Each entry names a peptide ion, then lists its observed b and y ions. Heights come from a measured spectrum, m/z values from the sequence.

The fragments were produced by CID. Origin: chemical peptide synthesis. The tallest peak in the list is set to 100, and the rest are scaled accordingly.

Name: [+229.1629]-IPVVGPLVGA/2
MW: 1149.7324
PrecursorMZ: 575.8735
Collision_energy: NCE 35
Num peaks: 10
246.1448 12 y3
343.2543 37 b1
456.2816 12 y5
513.3031 62 y6
539.3754 100 b3
612.3715 87 y7
638.4438 75 b4
695.4653 25 b5
808.4927 37 y9
905.6022 62 b7

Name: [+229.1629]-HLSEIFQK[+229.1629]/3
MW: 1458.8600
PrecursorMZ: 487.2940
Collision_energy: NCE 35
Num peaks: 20
252.6708 9 y2++
284.1762 2 b3++
326.2050 41 y3++
348.6975 20 b4++
367.2291 3 b1
376.2757 72 y1
382.7470 9 y4++
405.2396 100 b5++
447.2683 4 y5++
478.7738 50 b6++
480.3132 9 b2
504.3343 82 y2
542.8030 44 b7++
547.3264 12 y7++
567.3452 6 b3
651.4027 45 y3
696.3878 24 b4
764.4868 2 y4
809.4719 41 b5
956.5403 7 b6

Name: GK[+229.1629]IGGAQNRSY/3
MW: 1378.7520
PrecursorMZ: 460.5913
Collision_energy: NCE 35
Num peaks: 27
182.0812 30 y1
264.6890 2 b3++
269.1132 20 y2
270.1323 6 y4++
293.1997 23 b4++
321.7104 14 b5++
334.1616 24 y5++
357.2290 74 b6++
369.6801 22 y6++
398.1908 47 y7++
415.2866 100 b2
421.2583 55 b7++
425.2143 38 y3
426.7016 74 y8++
478.2798 9 b8++
483.2436 55 y9++
528.3707 82 b3
539.2573 84 y4
556.3303 55 b9++
585.3922 39 b4
599.8463 66 b10++
642.4136 15 b5
667.3158 89 y5
713.4507 13 b6
738.3529 15 y6
795.3744 36 y7
852.3959 22 y8

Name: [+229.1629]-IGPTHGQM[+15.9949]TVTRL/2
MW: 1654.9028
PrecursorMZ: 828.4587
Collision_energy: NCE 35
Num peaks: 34
288.2030 9 y2
343.2543 74 b1
368.7047 3 y6++
389.2507 9 y3
396.7319 6 b6++
400.2757 44 b2
461.2448 9 y8++
488.3191 18 y4
497.3285 9 b3
529.7742 9 y9++
534.2789 6 b8++
580.2980 12 y10++
584.8027 15 b9++
589.3668 24 y5
598.3762 35 b4
628.8244 6 y11++
634.3370 15 b10++
657.3351 65 y12++
684.8608 6 b11++
735.4351 56 b5
736.4022 26 y6
762.9113 65 b12++
792.4565 41 b6
864.4608 6 y7
920.5151 29 b7
921.4822 53 y8
1058.5411 24 y9
1067.5505 6 b8
1159.5889 9 y10
1168.5983 6 b9
1256.6416 47 y11
1267.6666 12 b10
1313.6631 100 y12
1368.7144 6 b11